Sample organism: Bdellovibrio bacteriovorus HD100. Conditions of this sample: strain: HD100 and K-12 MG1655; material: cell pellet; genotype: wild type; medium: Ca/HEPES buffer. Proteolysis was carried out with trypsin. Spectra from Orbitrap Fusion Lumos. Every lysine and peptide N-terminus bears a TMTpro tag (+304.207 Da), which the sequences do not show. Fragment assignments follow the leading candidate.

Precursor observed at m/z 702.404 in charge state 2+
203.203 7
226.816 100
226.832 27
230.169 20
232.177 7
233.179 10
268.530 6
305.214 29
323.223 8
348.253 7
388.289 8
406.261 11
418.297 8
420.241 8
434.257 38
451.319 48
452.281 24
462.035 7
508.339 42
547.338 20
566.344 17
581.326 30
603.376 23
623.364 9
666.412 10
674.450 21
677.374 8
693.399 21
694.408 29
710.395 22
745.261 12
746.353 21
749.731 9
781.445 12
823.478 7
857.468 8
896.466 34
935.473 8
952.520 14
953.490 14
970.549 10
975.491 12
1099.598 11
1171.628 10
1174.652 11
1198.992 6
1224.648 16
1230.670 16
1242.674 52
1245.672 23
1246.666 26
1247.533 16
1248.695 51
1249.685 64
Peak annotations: cleaved tag 305.214; y1 451.319; b1 452.281; y2 508.339; b2 581.326; y3 623.364; a3 666.412; precursor-H2O++ 693.399; b3 694.408; y4 710.395; b4 781.445; y5 823.478; b5 896.466; b6-H2O 935.473; y6 952.520; b6 953.490
What it could be:
#1 FEISDGK | 99%
Modified residues: only the fixed ones
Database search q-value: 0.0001
Species: Bdellovibrio bacteriovorus
Precursor neutral mass: 1402.793 Da
Residues whose order the peaks leave open: none